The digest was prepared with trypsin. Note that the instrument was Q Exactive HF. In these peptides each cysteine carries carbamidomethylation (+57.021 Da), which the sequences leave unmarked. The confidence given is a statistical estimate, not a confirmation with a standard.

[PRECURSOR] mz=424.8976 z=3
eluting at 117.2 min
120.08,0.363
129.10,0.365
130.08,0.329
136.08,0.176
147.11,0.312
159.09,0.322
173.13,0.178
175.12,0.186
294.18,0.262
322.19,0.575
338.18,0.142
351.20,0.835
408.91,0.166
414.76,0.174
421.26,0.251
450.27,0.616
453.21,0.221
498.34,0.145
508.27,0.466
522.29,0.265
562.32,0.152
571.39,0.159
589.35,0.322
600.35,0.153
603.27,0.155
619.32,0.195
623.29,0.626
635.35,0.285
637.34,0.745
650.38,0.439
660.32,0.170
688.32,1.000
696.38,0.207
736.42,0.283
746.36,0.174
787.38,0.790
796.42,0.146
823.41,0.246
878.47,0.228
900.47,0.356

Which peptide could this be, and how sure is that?
- LAHVTDWVGFK [0.99]

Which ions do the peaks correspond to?
- 147.11: y1
- 294.18: y2
- 351.20: y3
- 450.27: y4
- 322.19: b3
- 421.26: b4
- 637.34: b6
- 823.41: b7
- 129.10: y1-H2O
- 619.32: b6-H2O
- 338.18: int(HVT)
- 453.21: int(HVTD)
- 120.08: immonium F
- 159.09: immonium W

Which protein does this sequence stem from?
Cysteine repeat modular protein B (TGRH88_015880, A0A7J6KC99, Toxoplasma gondii), residues 4512 to 4522.